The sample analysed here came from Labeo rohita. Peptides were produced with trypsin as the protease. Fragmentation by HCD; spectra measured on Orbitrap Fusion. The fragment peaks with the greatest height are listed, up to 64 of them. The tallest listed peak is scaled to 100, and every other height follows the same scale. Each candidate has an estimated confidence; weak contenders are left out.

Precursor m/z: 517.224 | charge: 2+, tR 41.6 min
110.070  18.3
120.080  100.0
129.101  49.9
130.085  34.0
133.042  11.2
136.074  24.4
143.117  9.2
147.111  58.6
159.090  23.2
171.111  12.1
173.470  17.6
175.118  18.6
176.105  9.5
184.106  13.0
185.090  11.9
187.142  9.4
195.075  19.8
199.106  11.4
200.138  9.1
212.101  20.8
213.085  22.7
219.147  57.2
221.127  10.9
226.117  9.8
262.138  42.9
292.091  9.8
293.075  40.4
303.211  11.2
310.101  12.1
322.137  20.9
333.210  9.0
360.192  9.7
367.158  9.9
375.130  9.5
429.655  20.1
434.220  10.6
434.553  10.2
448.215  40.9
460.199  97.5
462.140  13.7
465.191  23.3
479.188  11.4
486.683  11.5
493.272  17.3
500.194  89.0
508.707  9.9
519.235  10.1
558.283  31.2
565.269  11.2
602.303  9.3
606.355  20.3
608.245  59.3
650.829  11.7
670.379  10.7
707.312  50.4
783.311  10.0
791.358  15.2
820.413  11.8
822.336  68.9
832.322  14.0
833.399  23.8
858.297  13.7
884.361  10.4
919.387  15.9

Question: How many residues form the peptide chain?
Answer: 8 residues long.

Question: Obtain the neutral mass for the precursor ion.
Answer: Mass (neutral) 1032.433 Da, computed as (m/z − 1.00728) × 2.

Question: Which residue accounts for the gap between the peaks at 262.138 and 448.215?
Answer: Spacing 186.077 -> tryptophan (W), residue mass 186.079.

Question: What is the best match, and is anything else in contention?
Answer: NPDVC(cam)WDK
Estimated probability: 0.99
Alternative assignments: -

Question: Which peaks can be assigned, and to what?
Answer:
129.10 → y1-H2O
130.09 → y1-NH3
133.04 → Imm-C(cam)
147.11 → y1
159.09 → Imm-W
184.11 → a2
195.08 → b2-NH3
212.10 → b2
262.14 → y2
310.10 → b3-NH3
375.13 → int DVC(cam)
448.22 → y3
460.20 → y7++
462.14 → int C(cam)WD
508.71 → precursor-NH3++
608.25 → y4
707.31 → y5
822.34 → y6
919.39 → y7